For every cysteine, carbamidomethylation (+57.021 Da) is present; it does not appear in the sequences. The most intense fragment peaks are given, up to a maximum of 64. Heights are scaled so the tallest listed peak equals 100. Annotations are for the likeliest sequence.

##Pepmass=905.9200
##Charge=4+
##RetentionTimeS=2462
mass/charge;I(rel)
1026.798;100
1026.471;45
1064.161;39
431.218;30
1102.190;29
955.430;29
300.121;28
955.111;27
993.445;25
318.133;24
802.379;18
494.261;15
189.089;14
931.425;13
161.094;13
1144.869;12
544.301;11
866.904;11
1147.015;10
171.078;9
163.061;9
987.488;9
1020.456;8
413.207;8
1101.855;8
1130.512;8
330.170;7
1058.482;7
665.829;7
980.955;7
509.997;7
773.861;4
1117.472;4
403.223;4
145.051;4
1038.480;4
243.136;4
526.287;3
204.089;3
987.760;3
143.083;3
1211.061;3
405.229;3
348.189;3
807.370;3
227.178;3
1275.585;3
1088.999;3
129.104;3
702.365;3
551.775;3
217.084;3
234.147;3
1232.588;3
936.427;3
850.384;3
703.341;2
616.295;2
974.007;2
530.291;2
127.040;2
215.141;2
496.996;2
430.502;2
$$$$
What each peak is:
129.104,y1-H2O
161.094,a2
171.078,b2-H2O
189.089,b2
215.141,int(EL-CO)
217.084,int(SE)
227.178,int(LI)
234.147,y2
243.136,int(EL)
300.121,b3-H2O
318.133,b3
330.170,int(SEL)
348.189,y3
403.223,a4
413.207,b4-H2O
431.218,b4
494.261,y8++
526.287,b5-H2O
544.301,b5
551.775,y9++
616.295,y10++
665.829,y11++
702.365,y6
773.861,y13++
802.379,y14++
807.370,y21+++
850.384,y22+++
866.904,y15++
931.425,y16++
936.427,b17-NH3++
955.111,y25+++
980.955,y17++
993.445,y26+++
1026.471,y27+++
1026.798,y27+++ isotope
1038.480,y18++
1064.161,y28+++
1088.999,y19++
1101.855,y29+++
1102.190,y29+++ isotope
1144.869,y30+++
Top candidate: TSELIVDGQEEKDTDVEEGSEVEDERPAWNSK 99%
Modifications: none | Precursor error: +6.2 ppm | Intensity explained: 81% | Precursor neutral mass: 3619.651 Da

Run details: In terms of species, the sample is from Homo sapiens. Enzyme: trypsin. Tandem mass spectra were obtained by HCD.